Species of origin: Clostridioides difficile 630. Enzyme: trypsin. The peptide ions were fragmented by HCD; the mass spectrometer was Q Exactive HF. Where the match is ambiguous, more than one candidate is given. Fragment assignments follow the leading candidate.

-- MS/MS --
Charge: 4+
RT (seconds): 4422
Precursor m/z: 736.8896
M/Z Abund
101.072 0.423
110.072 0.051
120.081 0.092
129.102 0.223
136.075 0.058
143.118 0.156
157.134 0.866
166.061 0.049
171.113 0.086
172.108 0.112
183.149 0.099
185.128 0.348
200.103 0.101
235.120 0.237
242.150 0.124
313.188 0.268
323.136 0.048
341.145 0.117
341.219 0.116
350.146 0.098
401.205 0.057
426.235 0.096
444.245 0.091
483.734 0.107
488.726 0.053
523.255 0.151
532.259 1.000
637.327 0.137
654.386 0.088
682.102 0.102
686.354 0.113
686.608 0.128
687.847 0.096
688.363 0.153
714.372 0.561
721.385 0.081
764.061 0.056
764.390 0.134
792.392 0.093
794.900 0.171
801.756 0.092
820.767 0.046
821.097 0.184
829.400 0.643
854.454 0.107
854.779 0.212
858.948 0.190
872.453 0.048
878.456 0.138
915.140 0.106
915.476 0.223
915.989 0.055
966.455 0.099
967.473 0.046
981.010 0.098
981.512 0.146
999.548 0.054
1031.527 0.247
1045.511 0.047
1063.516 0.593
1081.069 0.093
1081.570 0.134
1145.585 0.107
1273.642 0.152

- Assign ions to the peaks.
  y3 (341.219), y3^2 (171.113), y6 (714.372), y7 (829.400), y8 (966.455), y8^2 (483.734), y9 (1063.516), y9^2 (532.259), y11 (1273.642), y11^2 (637.327), y12^2 (687.847), y14^2 (794.900), y15^2 (858.948), y17^2 (981.010), y18^2 (1031.527), y19^2 (1081.069), y20^2 (1145.585), y20^3 (764.061), y21^3 (801.756), y22^3 (820.767), y23^3 (854.454), b2 (185.128), b3 (313.188), y1-H2O (129.102), a2 (157.134), internal QA-CO (172.108), internal QA (200.103), internal PH (235.120), internal LQ (242.150), internal PHN[+0.9840] (350.146), internal TGLE (401.205), internal KDVT (444.245), imm. Q (101.072), imm. H (110.072), y20^3 M+1 (764.390), y17^2 M+1 (981.512), y19^2 M+1 (1081.570)

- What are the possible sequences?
  ALQATGLEVTMIKDVTPIPHN[+0.9840]GC[+57.0215]RPPK [confident]

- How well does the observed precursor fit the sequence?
  Theory gives m/z 736.8900; the error is then -0.6 ppm.

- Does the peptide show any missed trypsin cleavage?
  The sequence shows 1: after K13.